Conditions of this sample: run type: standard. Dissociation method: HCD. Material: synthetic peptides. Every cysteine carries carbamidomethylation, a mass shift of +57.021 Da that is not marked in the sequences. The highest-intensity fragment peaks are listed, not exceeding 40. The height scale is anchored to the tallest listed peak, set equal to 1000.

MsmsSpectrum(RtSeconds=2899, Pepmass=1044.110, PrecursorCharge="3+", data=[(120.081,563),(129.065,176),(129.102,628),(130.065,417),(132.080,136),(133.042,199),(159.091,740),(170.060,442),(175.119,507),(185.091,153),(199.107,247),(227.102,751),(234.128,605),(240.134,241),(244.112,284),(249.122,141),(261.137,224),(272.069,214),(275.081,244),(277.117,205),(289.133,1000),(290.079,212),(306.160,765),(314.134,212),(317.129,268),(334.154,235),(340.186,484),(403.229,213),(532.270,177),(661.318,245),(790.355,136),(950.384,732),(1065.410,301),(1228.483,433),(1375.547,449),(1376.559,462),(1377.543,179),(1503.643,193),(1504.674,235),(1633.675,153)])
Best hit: WFECNSTSPELFEKFYDCEEEVER
How sure: probable, 90%
Observed mass: 3129.308 Da; Residues whose order the peaks leave open: W1-F2, E3-E13, V22-E23
Peak labels: immonium F (120.081), immonium C(cam) (133.042), immonium W (159.091), y1 (175.119), int. SP (185.091), int. PE-28 (199.107), int. PE (227.102), int. FE-28 (249.122), int. EC-18 (272.069), int. CN (275.081), int. FE (277.117), int. EC (290.079), a2 (306.160), int. SPE (314.134), b2 (334.154), int. PEL (340.186), y3 (403.229), y4 (532.270), y5 (661.318), y6 (790.355), y7 (950.384), y8 (1065.410), y9 (1228.483), y10 (1375.547), y10 13C (1376.559), y11 (1503.643)